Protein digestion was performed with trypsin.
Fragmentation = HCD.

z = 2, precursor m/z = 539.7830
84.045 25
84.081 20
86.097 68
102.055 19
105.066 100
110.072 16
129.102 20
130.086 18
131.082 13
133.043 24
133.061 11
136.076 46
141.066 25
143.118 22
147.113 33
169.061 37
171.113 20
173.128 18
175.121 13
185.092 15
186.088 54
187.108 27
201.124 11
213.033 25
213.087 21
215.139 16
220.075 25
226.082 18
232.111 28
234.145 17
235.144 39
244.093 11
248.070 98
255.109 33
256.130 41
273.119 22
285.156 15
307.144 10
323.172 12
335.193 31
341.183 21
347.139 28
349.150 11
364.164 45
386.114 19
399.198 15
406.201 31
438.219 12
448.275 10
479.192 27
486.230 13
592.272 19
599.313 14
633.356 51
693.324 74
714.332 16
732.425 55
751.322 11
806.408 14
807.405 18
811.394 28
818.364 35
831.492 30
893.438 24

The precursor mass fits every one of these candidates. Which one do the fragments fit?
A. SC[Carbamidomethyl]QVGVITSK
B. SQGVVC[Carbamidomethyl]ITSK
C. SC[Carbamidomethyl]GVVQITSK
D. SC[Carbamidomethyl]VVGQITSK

Answer: D
Series b and y, matched ions: 6 for A, 5 for B, 6 for C and 9 for D.

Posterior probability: 99%
Ions assigned:
84.045: imm(Q-NH3)
84.081: imm(K-NH3)
86.097: imm(L/I)
129.102: y_1-H2O+
130.086: y_1-NH3+
133.043: imm(C(cam))
147.113: y_1+
220.075: a_2+
234.145: y_2+
248.070: b_2+
285.156: int. VGQ
335.193: y_3+
347.139: b_3+
448.275: y_4+
633.356: y_6+
732.425: y_7+
831.492: y_8+
Another precursor seems to contribute: ANSITLDGC[Carbamidomethyl]K/2 at m/z 539.76, with b_2+ 186.088, b_3+ 273.119, y_2+ 307.144, y_3+ 364.164, y_4+ 479.192, y_5+ 592.272, y_6+ 693.324, y_7+ 806.408, y_8+ 893.438